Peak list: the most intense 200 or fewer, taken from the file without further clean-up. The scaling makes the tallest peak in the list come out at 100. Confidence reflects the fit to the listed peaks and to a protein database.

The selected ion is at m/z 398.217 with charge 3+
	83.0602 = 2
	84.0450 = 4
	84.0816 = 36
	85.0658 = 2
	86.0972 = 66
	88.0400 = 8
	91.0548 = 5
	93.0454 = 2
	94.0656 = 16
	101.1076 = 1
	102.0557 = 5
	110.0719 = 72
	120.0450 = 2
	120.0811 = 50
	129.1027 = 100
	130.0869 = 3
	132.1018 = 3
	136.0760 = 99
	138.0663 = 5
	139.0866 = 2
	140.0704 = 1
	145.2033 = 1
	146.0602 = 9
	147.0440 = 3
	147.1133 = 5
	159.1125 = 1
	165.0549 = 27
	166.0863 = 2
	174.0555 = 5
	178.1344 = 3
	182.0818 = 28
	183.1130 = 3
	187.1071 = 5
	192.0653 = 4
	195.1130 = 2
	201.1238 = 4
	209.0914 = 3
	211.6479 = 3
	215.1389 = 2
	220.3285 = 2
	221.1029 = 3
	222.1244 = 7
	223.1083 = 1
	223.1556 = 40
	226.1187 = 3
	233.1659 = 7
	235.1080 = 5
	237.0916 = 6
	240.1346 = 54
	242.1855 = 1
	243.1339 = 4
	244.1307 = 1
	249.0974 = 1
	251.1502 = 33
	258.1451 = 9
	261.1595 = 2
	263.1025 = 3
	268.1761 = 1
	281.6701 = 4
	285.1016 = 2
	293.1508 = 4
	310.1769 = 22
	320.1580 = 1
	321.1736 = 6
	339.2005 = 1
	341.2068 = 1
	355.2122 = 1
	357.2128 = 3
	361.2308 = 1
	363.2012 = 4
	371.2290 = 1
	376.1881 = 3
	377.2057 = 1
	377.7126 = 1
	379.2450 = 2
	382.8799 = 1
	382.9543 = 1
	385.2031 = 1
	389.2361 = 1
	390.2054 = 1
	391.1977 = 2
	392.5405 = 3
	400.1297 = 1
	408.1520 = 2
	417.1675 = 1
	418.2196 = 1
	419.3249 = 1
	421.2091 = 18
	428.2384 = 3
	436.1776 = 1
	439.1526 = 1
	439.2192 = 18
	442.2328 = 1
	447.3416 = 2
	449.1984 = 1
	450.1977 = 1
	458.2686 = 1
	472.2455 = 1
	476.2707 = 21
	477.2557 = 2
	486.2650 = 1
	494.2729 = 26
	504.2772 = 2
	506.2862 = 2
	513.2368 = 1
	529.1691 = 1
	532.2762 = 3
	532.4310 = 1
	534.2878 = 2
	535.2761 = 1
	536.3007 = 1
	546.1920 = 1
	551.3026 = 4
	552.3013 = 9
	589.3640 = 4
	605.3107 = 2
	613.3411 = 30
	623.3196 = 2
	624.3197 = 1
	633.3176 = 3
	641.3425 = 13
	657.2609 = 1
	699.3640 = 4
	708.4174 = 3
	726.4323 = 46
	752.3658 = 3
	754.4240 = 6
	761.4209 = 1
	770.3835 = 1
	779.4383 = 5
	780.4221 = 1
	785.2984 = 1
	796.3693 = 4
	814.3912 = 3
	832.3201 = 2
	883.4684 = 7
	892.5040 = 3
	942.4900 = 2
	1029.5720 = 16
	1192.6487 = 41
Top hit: HIKDFIEKY
Match confidence: near certain, 99%
Mods: none | Calculated mass: 1191.6288 Da | Backbone bonds with an ion: 7 of 8 | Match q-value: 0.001 | Residues whose order the peaks leave open: H1-I2
Peak identities: 84.05 is immonium E-H2O, 84.08 is immonium K-NH3, 86.10 is immonium L/I, 88.04 is immonium D, 101.11 is immonium K, 102.06 is immonium E, 110.07 is immonium H, 120.08 is immonium F, 136.08 is immonium Y, 182.08 is y1, 215.14 is internal-IE-CO, 223.16 is a2, 233.17 is internal-FI-CO, 235.11 is internal-DF-CO, 240.13 is internal-EK-H2O, 242.19 is internal-IK, 243.13 is internal-IE, 244.13 is internal-KD, 251.15 is b2, 258.15 is internal-EK, 261.16 is internal-FI, 263.10 is internal-DF, 293.15 is y2-NH3, 310.18 is y2, 321.17 is b5(2+), 357.21 is internal-IKD, 361.23 is b3-H2O, 371.23 is internal-IEK, 376.19 is internal-DFI, 377.71 is b6(2+), 379.25 is b3, 390.21 is internal-FIE, 391.20 is internal-KDF, 392.54 is precursor-NH3(3+), 421.21 is y3-H2O, 439.22 is y3, 442.23 is b7(2+), 494.27 is b4, 506.29 is b8(2+), 534.29 is y4-H2O, 535.28 is y4-NH3, 552.30 is y4, 613.34 is a5, 623.32 is b5-H2O, 624.32 is b5-H2O+i, 641.34 is b5, 699.36 is y5, 726.43 is a6, 754.42 is b6, 814.39 is y6, 883.47 is b7, 942.49 is y7

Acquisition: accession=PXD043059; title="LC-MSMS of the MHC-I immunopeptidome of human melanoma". Organism of origin: Homo sapiens. Tissue or cell lysis in CHAPS buffer, MHC I immunoprecipitation with W6/32 antibody beads, acid elution, C18 stage-tip peptide isolation; nanoLC-MS/MS on Orbitrap (Q Exactive HF / HF-X), positive mode, data-dependent acquisition. Conditions of this sample: extract: MHC class I immunoprecipitated peptides. The spectra come from peptides that were not subjected to protease digestion.